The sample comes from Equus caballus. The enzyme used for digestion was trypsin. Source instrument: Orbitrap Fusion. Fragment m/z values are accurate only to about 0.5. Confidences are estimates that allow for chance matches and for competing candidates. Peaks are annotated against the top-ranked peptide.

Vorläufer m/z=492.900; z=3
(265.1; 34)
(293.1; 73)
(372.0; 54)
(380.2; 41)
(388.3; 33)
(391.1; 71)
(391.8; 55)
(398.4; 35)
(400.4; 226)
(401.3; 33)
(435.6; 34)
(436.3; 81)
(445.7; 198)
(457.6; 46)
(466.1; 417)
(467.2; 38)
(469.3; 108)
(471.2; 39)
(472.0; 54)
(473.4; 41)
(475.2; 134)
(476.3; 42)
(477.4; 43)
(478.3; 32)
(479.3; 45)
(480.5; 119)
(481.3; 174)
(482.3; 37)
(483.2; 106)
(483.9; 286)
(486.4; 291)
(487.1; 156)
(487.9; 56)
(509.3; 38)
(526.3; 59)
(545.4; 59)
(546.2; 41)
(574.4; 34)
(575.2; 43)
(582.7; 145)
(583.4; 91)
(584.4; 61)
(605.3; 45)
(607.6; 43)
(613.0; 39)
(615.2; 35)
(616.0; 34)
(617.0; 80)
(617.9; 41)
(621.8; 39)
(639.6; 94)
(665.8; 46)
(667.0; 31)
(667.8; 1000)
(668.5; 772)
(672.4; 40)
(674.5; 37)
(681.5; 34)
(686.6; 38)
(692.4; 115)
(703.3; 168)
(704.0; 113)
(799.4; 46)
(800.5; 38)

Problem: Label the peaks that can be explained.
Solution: 582.7 = y8^2, 639.6 = y9^2, 667.8 = y10^2, 445.7 = y10^3, 703.3 = y11^2, 469.3 = y11^3, 487.1 = parent-H2O^3

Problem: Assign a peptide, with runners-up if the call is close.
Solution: AAGLLHHC(+57.02)C(+57.02)FYK
Estimated probability: 99%
Lower-ranked matches: nothing close

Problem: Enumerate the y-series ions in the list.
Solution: y8, y9, y10 and y11.